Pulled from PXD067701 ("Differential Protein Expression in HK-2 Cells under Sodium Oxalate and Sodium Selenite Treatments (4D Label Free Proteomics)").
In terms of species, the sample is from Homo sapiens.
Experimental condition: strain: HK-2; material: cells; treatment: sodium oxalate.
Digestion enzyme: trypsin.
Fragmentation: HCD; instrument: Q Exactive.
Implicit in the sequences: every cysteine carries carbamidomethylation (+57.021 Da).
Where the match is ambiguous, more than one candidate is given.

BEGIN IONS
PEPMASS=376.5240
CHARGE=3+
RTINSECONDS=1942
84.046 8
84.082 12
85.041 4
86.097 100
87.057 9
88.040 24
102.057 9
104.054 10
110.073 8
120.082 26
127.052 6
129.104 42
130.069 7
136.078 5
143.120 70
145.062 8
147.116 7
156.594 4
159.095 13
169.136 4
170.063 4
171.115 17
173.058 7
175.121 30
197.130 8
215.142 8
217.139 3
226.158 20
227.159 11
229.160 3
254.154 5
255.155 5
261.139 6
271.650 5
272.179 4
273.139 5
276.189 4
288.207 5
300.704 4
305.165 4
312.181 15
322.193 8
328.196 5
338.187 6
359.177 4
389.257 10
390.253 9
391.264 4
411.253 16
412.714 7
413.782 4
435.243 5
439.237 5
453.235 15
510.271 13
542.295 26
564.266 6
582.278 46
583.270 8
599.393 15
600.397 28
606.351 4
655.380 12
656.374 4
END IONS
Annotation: 86.097 = L/I immonium | 87.057 = N immonium | 88.040 = a1 | 104.054 = M immonium | 110.073 = H immonium | 145.062 = a2 | 156.594 = y2++ | 159.095 = W immonium | 173.058 = b2 | 175.121 = y1 | 271.650 = y4++ | 312.181 = y2 | 328.196 = y5++ | 411.253 = y3 | 542.295 = y4 | 655.380 = y5
What it could be:
- DGNWLMVHR	confident
Mods: none
Calculated mass: 1126.5342 Da
Precursor error: +14.1 ppm
Share of listed intensity explained: 36%
Bonds covered: 6 of 8
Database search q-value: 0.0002
Protein match: Copine-3 (CPNE3, O75131)
Position in protein: 171-179
Taxon: Homo sapiens
Measured neutral mass: 1126.550 Da
Termini: one end was not made by the enzyme